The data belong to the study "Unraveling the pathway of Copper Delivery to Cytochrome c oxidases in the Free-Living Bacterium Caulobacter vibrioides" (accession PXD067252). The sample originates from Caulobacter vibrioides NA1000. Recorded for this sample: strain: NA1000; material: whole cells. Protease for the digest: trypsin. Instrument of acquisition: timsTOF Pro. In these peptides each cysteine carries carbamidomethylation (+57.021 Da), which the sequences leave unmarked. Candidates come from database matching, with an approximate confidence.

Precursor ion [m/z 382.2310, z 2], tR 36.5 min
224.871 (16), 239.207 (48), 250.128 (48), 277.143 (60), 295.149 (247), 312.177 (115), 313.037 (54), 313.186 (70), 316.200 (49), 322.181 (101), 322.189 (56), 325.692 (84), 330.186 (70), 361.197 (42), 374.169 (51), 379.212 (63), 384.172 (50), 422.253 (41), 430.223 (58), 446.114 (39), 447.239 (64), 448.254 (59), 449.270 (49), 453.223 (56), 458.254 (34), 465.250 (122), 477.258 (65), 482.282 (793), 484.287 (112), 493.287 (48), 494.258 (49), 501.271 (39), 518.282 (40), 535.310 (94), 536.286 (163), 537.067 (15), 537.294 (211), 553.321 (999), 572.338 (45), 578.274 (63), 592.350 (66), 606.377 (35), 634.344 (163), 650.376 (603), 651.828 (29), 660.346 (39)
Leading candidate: LPAGLHR
Posterior probability: 95%
Mods: none | Formula: C34H58N12O8 | Monoisotopic mass: 762.4501 Da | Precursor mass error: -3.4 ppm | Matched intensity: 59% | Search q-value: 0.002 | Protein match: Riboflavin synthase (CCNA_00930, A0A0H3C6P4) | Position in protein: 124-130 | Taxon: Caulobacter vibrioides | Termini: one end was not made by the enzyme
Peak assignments: {"y_5": 553.321, "y_4": 482.282, "y_6": 650.376, "y_2-NH3": 295.149, "y_5-NH3": 536.286, "y_4-NH3": 465.250, "y_2": 312.177, "y_6++": 325.692, "internal-AGLH": 379.212}